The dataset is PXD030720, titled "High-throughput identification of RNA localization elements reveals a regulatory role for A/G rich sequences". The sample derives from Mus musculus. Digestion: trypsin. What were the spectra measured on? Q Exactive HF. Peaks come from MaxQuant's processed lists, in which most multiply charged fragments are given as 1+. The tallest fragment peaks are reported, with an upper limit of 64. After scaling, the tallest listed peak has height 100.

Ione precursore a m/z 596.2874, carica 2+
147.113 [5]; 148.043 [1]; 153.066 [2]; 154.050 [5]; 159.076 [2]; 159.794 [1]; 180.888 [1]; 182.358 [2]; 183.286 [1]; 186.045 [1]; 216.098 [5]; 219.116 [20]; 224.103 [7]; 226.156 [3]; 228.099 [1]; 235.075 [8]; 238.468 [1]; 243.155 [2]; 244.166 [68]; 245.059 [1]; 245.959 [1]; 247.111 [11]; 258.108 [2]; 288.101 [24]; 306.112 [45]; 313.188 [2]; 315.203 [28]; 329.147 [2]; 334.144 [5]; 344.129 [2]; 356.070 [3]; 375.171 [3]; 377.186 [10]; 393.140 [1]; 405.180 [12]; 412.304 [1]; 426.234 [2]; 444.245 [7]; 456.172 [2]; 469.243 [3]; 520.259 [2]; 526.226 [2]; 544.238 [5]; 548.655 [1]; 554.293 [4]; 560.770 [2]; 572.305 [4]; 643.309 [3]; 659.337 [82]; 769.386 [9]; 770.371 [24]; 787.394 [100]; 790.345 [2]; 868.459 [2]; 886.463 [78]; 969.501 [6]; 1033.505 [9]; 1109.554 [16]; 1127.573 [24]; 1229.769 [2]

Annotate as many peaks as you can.
| m/z | ion |
|---|---|
| 147.113 | y1 +K |
| 244.166 | y2 +P |
| 315.203 | y3 +A |
| 444.245 | y4 +E |
| 572.305 | y5 +Q |
| 659.337 | y6 +S |
| 787.394 | y7 +Q |
| 886.463 | y8 +V |
| 1033.505 | y9 +M[Oxidation] |
| 560.770 | y10++ +S |
| 159.076 | b2 +AS |
| 306.112 | b3 +M[Oxidation] |
| 405.180 | b4 +V |
| 226.156 | y2-H2O |
| 426.234 | y4-H2O |
| 554.293 | y5-H2O |
| 769.386 | y7-H2O |
| 770.371 | y7-NH3 |
| 868.459 | y8-H2O |
| 969.501 | y9-CH4SO |
| 288.101 | b3-H2O |
| 469.243 | b5-CH4SO |
| 377.186 | a4 |
| 216.098 | int QS |
| 219.116 | int M[Oxidation]V-CO |
| 235.075 | int SM[Oxidation] |
| 247.111 | int M[Oxidation]V |
| 258.108 | int QE |
| 329.147 | int QEA |
| 334.144 | int SM[Oxidation]V |
| 375.171 | int M[Oxidation]VQ |

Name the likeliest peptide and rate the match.
ASM[Oxidation]VQSQEAPK [secure]

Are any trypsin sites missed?
No site was missed.

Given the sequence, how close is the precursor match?
The calculated value is m/z 596.2873, and the resulting error is +0.1 ppm.